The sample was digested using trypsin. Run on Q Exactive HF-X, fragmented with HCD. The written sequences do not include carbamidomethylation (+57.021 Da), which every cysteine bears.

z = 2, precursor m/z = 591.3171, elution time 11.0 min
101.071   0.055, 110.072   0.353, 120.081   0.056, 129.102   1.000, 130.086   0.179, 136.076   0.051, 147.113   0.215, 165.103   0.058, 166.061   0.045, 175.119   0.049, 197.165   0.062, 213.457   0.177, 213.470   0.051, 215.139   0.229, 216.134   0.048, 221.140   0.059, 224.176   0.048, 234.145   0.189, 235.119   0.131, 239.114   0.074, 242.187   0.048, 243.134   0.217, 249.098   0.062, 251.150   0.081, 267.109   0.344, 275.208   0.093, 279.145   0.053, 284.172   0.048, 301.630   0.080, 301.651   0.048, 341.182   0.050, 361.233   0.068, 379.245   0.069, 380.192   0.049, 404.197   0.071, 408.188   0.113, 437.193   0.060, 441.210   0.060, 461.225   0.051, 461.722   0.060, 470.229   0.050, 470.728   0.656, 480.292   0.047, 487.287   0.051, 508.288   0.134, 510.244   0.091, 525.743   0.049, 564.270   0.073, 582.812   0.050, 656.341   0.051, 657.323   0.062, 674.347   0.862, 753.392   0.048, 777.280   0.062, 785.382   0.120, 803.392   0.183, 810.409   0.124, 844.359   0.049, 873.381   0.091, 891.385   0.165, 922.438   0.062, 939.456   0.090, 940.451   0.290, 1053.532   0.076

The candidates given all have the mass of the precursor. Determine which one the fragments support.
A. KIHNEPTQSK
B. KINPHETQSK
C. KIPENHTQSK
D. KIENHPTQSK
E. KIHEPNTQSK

E (KIHEPNTQSK).

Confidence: confident
Labelled peaks:
147.11	y1
234.15	y2
674.35	y6
803.39	y7
940.45	y8
470.73	y8^2
1053.53	y9
242.19	b2
379.25	b3
508.29	b4
129.10	y1-H2O
130.09	y1-NH3
216.13	y2-H2O
656.34	y6-H2O
657.32	y6-NH3
785.38	y7-H2O
922.44	y8-H2O
461.72	y8-H2O^2
224.18	b2-H2O
361.23	b3-H2O
480.29	a4
239.11	HE-CO internal
249.10	HE-H2O internal
251.15	IH internal
267.11	HE internal
380.19	IHE internal
441.21	PNTQ internal
101.07	Q immonium
110.07	H immonium